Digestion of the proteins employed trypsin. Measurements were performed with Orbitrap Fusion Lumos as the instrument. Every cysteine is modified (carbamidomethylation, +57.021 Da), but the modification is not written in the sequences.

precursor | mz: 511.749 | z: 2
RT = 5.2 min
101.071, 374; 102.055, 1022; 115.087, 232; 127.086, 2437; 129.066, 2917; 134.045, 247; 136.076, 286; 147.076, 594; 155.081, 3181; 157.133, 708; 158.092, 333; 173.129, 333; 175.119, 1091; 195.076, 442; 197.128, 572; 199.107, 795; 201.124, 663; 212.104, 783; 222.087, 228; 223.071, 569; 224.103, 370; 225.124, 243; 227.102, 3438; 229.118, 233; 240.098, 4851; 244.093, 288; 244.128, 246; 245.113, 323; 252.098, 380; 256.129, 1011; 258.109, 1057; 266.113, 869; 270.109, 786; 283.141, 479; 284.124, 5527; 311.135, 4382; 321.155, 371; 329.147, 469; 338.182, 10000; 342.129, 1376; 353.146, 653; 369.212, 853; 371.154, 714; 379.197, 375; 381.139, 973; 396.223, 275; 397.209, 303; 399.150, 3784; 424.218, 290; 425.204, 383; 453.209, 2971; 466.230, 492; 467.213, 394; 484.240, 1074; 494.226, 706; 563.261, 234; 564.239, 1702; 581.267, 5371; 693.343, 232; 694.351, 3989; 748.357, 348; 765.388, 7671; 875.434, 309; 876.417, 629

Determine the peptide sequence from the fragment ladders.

The precursor appears at m/z 511.749 with charge 2+; its neutral mass is 1021.483 Da.

Starting from water plus a proton (19.018), the y series reads from the C-terminus:
y1 175.119: +156.101 = R
y2 338.182: +163.063 = Y
y3 453.209: +115.027 = D
y4 581.267: +128.058 = Q
y5 694.351: +113.084 = L/I
y6 765.388: +71.037 = A
Going from the last y ion to the whole peptide (MH+): 257.10 = a gap (could be A + W, or C(+57.02) + P, or E + Q, in either order)

b ladder, starting at 1.007 for a proton, read from the N-terminus:
b2 258.109: +257.102 = a gap (could be A + W, or C(+57.02) + P, or E + Q, in either order)
b3 329.147: +71.038 = A

The steps fix <gap 257.102>ALQDYR, where a mass stands for residues that they leave open. L = Leu or Ile.

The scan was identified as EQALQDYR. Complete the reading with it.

EQ weighs 257.101, for the gap of 257.102.
The peptide's calculated mass is 1021.483 Da.

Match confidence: 99%
Explained peaks: 175.119 y1, 338.182 y2, 453.209 y3, 581.267 y4, 694.351 y5, 765.388 y6, 258.109 b2, 329.147 b3, 158.092 y1-17, 321.155 y2-17, 563.261 y4-18, 564.239 y4-17, 748.357 y6-17, 875.434 y7-18, 876.417 y7-17, 240.098 b2-18, 311.135 b3-18, 424.218 b4-18, 425.204 b4-17, 102.055 a1, 244.093 internal QD, 101.071 imm Q, 136.076 imm Y